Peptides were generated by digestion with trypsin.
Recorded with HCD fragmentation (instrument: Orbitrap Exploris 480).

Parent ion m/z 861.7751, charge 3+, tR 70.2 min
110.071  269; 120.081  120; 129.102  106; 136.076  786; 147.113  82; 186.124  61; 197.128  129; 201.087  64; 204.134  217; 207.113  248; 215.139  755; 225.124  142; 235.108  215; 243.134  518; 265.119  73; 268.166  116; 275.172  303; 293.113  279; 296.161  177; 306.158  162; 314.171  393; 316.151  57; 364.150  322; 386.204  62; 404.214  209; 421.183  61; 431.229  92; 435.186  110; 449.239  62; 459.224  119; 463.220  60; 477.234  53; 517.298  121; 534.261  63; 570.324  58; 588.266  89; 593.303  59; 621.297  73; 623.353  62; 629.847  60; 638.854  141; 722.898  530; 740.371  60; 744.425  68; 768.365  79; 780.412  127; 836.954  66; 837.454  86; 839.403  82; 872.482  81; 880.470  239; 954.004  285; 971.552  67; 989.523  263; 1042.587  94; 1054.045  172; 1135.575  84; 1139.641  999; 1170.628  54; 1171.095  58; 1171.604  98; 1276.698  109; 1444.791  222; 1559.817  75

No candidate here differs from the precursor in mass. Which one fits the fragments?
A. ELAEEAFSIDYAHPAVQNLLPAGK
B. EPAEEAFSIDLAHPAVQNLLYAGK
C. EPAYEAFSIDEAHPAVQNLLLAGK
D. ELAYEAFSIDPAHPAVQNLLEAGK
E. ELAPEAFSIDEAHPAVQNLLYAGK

Candidate D.

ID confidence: 99%
Ion assignments:
  110.071 immonium H
  120.081 immonium F
  129.102 y1-H2O
  136.076 immonium Y
  147.113 y1
  186.124 y2-H2O
  201.087 int(EA)
  204.134 y2
  207.113 int(AY-CO)
  215.139 a2
  225.124 b2-H2O
  235.108 int(AY)
  243.134 b2
  265.119 int(YE-CO)
  268.166 int(PAV)
  275.172 y3
  293.113 int(YE)
  296.161 b3-H2O
  306.158 int(PAH)
  314.171 b3
  316.151 int(SID)
  364.150 int(AYE)
  386.204 y4-H2O
  404.214 y4
  421.183 int(DPAH)
  435.186 int(AYEA)
  449.239 a4
  459.224 b4-H2O
  463.220 int(FSID)
  477.234 b4
  517.298 y5
  570.324 y11^2
  588.266 b5-H2O
  623.353 int(PAVQNL)
  629.847 y12-H2O^2
  638.854 y12^2
  722.898 y14^2
  744.425 y7
  780.412 y15^2
  836.954 y16^2
  837.454 y16^2 M+1
  872.482 y8
  880.470 y17^2
  954.004 y18^2
  971.552 y9
  989.523 y19^2
  1042.587 y10
  1054.045 y20^2
  1135.575 y21^2
  1139.641 y11
  1171.095 y22^2
  1171.604 y22^2 M+1
  1276.698 y12
  1444.791 y14
  1559.817 y15